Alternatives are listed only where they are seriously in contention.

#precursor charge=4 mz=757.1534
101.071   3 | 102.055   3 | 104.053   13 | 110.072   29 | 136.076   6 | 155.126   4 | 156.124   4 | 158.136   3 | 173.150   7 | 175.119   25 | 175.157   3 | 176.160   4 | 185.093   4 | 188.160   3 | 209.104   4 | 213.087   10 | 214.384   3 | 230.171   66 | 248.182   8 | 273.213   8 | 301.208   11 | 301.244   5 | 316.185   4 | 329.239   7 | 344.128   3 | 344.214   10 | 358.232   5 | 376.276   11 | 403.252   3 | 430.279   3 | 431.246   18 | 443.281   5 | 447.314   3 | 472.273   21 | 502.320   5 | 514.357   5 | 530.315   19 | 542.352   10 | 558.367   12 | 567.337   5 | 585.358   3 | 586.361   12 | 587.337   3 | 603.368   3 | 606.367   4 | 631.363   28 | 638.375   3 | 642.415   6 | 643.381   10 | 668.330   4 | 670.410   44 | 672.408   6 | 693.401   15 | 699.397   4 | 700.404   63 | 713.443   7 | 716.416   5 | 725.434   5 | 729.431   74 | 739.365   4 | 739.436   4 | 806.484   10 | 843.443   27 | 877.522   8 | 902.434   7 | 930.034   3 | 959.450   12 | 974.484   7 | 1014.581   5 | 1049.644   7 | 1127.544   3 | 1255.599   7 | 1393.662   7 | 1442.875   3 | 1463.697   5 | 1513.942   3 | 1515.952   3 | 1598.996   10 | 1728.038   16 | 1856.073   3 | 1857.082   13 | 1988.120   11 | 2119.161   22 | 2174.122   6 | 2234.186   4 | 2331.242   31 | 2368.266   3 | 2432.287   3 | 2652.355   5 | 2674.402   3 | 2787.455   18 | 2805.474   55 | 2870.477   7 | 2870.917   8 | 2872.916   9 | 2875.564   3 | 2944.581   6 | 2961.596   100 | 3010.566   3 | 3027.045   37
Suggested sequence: [TMT6plex]-NSVTPDMMEEM[Oxidation]YK[TMT6plex]K[TMT6plex]AHAAIR (0.65); or [TMT6plex]-NSVTPDMM[Oxidation]EEMYK[TMT6plex]K[TMT6plex]AHAAIR (0.35)
Measured neutral mass: 3024.584 Da
What each peak is, assuming the first: 175.12 [y1] | 430.28 [y4] | 567.34 [y5] | 638.38 [y6] | 1515.95 [y9] | 344.21 [b1] | 431.25 [b2] | 530.32 [b3] | 631.36 [b4] | 843.44 [b6] | 974.48 [b7] | 1599.00 [y10-64] | 1728.04 [y11-64] | 1857.08 [y12-64] | 1988.12 [y13-64] | 2119.16 [y14-64] | 2234.19 [y15-64] | 2331.24 [y16-64] | 2432.29 [y17-64] | 2674.40 [b18-64] | 403.25 [a2] | 502.32 [a3] | 603.37 [a4] | 102.06 [immonium E] | 104.05 [immonium M] | 110.07 [immonium H] | 136.08 [immonium Y] | 230.17 [cleaved tag]

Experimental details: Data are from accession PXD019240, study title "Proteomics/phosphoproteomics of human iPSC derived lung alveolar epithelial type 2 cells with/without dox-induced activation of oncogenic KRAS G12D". The analysed material came from Homo sapiens. Sample conditions: strain: iPSC line with NKX2-1 GFP and SFTPC tdTomato reporters; material: iPSC-derived alveolar epithelial type 2 cells; genotype: doxycycline-inducible KRAS G12D in AAVS1; extract: whole proteome; tmt mix: doxycycline vs vehicle. Proteins were digested with trypsin. Instrument for these spectra: Q Exactive HF-X. Multiply charged fragments may be listed at their singly charged m/z, since the data were charge-deconvoluted.